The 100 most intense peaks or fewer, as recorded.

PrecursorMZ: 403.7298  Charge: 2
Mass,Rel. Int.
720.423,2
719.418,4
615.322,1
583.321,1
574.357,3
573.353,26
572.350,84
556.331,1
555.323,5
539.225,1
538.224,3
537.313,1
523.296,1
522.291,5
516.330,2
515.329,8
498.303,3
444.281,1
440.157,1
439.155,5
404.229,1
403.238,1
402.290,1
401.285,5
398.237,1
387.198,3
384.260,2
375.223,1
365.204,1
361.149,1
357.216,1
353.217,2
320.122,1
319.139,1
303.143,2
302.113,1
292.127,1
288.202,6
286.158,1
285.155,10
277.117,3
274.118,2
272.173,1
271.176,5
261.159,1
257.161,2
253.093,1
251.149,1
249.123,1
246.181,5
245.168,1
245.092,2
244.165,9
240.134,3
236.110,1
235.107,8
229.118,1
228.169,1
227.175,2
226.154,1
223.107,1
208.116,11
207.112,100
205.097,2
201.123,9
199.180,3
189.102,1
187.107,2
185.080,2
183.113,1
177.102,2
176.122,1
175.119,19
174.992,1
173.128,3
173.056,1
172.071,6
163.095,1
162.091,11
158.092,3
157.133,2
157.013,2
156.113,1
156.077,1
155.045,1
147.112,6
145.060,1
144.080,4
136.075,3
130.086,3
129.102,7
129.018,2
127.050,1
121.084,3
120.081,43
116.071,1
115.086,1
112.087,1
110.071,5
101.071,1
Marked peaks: 207.112: a2 | 572.350: y5 | 120.081: Imm-F | 573.353: y5 isotope | 175.119: y1 | 208.116: a2 isotope | 285.155: internal-GNL | 515.329: y4 | 235.107: b2 | 172.071: internal-GN | 288.202: y2 | 401.285: y3 | 271.176: y2-NH3 | 555.323: y5-NH3 | 719.418: y6 | 158.092: y1-NH3 | 121.084: Imm-F isotope | 199.180: internal-LL-CO | 498.303: y4-NH3 | 574.357: y5 2nd isotope | 516.330: y4 isotope | 384.260: y3-NH3 | 177.102: internal-FG-CO | 227.175: internal-LL | 720.423: y6 isotope | 205.097: internal-FG | 274.118: b3-H2O | 112.087: Imm-R-NH3 | 556.331: y5-NH3 isotope | 292.127: b3 | 398.237: internal-GNLL | 176.122: y1 isotope | 319.139: internal-FGN | 402.290: y3 isotope | 286.158: internal-GNL isotope | 236.110: b2 isotope
Best match: SFGNLLR
How sure: 99%
Could also be: nothing close
Modifications: none | Bonds covered: 6 of 6 | Protein: 26S proteasome non-ATPase regulatory subunit 2 (Rpn1, Q9VW54) | Protein positions: 685-691 | Species: Drosophila melanogaster | Precursor neutral mass: 805.445 Da

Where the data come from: The sample originates from Drosophila melanogaster. Protein cleavage by trypsin. MS/MS on Q Exactive, fragmentation by HCD.